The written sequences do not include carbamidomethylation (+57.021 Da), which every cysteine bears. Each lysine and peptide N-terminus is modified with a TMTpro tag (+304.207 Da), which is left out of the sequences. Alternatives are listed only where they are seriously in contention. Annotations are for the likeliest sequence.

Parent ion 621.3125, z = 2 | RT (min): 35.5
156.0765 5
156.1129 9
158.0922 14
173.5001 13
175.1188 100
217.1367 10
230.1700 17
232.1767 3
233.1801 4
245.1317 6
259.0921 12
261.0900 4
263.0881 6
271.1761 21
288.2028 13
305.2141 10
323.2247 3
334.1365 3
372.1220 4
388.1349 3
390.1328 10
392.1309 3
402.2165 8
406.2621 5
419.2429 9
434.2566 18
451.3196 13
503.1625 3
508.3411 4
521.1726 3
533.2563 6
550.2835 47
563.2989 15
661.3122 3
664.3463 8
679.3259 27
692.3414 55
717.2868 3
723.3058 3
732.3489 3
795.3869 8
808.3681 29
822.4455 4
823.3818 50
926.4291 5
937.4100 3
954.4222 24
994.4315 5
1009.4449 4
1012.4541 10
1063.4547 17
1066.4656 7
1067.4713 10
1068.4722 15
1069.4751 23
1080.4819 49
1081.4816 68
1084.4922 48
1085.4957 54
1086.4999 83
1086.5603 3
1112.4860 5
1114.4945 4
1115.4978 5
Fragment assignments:
mz,ion
158.0922,y1-NH3
175.1188,y1
217.1367,int. MI-CO
245.1317,int. MI
259.0921,int. EE
261.0900,int. EM
263.0881,int. MM
271.1761,y2-NH3
288.2028,y2
305.2141,whole tag
372.1220,int. EEM-H2O
390.1328,int. EEM
392.1309,int. EMM
402.2165,y3-NH3
406.2621,a1
419.2429,y3
434.2566,b1
521.1726,int. EEMM
533.2563,y4-NH3
550.2835,y4
563.2989,b2
661.3122,y5-H2O
664.3463,a3
679.3259,y5
692.3414,b3
795.3869,a4
808.3681,y6
823.3818,b4
926.4291,a5
954.4222,b5
Ranked matches:
* EEEMMIR, 99%
PTMs: only the fixed ones
Formula: C45[13C]7H89N11[15N]2O17S2
Theoretical neutral mass: 1240.6116 Da
Error: -1.0 ppm
Matched intensity: 51%
Bond coverage: 6 of 6
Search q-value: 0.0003
Measured neutral mass: 1240.610 Da
Residues the ladder does not order: none

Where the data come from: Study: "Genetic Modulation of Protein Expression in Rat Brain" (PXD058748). Source species: Rattus norvegicus. Sample details: material: whole brain. The enzyme used for digestion was trypsin. The instrument in this experiment was Orbitrap Fusion; ions were fragmented by HCD.